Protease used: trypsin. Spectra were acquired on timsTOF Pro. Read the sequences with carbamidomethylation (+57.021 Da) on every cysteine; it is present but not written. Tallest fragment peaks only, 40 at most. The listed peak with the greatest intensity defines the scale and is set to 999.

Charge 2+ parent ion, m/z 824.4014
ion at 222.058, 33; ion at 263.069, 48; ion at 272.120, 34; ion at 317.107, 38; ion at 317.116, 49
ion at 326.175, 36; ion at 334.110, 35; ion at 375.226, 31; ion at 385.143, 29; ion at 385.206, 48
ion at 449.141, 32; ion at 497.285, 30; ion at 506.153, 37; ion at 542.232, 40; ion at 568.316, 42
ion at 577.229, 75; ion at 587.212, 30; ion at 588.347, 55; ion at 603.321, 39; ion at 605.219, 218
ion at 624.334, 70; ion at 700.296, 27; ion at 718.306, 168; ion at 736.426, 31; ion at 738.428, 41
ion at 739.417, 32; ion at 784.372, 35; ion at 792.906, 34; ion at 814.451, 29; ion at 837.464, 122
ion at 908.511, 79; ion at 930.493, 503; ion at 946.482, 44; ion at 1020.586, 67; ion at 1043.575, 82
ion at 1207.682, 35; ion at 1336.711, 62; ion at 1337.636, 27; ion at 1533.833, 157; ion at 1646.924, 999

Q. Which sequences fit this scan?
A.
* DM(ox)ADGVIPPDFVIDK, very strong

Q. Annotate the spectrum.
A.
263.07,b_2
334.11,b_3
375.23,y_3
385.21,int DGVI
506.15,b_5
577.23,a_6
587.21,b_6-H2O
605.22,b_6
700.30,b_7-H2O
718.31,b_7
930.49,y_8
1043.58,y_9

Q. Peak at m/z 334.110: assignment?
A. m/z 334.110 = b_3; the first 3 residues (DMA), charge 1+.

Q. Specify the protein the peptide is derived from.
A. Conserved hypothetical cytosolic protein (CCNA_01139, A0A0H3C6K4), residues 190 to 204.

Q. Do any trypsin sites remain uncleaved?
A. No missed cleavages.

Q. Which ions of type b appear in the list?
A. b2, b3, b5, b6 and b7.